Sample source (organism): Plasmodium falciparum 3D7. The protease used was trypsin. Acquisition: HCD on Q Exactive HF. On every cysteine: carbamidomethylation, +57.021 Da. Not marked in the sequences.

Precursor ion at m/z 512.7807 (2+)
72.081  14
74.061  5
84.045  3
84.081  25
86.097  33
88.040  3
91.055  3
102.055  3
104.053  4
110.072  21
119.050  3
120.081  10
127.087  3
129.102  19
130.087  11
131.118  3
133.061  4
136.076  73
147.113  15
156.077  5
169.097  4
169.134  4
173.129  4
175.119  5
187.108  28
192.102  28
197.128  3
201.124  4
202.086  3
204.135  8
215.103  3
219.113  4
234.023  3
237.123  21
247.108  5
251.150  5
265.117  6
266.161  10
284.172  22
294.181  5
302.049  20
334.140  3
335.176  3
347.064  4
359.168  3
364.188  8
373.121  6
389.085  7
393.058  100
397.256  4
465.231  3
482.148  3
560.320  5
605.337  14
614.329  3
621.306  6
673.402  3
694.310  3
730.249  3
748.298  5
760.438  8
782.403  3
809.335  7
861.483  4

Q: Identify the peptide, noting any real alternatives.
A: YTSLYIHK
Est. probability: 90%

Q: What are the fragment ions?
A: 74.061 T immonium | 84.081 K-NH3 immonium | 86.097 L/I immonium | 110.072 H immonium | 129.102 y_1-H2O | 130.087 y_1-NH3 | 136.076 Y immonium | 147.113 y_1 | 237.123 a_2 | 247.108 b_2-H2O | 265.117 b_2 | 266.161 y_2-H2O | 284.172 y_2 | 334.140 b_3-H2O | 364.188 SLY internal | 397.256 y_3 | 465.231 b_4 | 560.320 y_4 | 673.402 y_5 | 760.438 y_6 | 861.483 y_7

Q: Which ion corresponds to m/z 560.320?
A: That peak, m/z 560.320, is y_4: the last 4 residues (YIHK), charge 1+.

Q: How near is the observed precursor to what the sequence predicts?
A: Expected m/z 512.7767; deviation +7.7 ppm.

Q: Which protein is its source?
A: High molecular weight rhoptry protein 3 (RhopH3, Q8I395), residues 503 to 510.

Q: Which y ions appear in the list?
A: y1, y2, y3, y4, y5, y6 and y7.